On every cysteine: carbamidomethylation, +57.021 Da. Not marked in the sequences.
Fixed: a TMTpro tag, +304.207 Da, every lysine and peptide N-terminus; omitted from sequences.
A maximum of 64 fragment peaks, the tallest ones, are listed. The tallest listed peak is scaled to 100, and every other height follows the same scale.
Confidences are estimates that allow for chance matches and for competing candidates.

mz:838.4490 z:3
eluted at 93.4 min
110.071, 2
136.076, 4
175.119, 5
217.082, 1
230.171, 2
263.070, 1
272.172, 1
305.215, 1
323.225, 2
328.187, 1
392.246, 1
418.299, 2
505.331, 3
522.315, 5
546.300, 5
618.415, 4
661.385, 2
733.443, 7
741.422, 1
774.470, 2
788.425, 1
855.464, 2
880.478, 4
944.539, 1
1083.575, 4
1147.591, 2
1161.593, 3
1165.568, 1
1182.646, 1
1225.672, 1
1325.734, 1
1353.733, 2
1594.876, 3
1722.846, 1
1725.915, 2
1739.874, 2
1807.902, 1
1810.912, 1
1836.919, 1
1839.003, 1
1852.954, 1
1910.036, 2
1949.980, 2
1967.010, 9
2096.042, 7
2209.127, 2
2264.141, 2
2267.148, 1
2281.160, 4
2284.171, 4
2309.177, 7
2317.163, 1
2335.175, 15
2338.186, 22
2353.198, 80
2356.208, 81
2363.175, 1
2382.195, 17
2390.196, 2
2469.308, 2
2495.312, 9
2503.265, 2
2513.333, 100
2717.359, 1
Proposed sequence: no peptide assigned

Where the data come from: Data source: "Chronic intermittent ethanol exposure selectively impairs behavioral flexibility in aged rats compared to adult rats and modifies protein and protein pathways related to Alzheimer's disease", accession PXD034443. This one is from Rattus norvegicus. Experimental condition: material: hippocampus; time: aged (70 weeks old at start); tmt mix: ethanol gavage and water gavage rats; fraction: 8. Peptides were produced with trypsin as the protease. Instrument of acquisition: Q Exactive HF.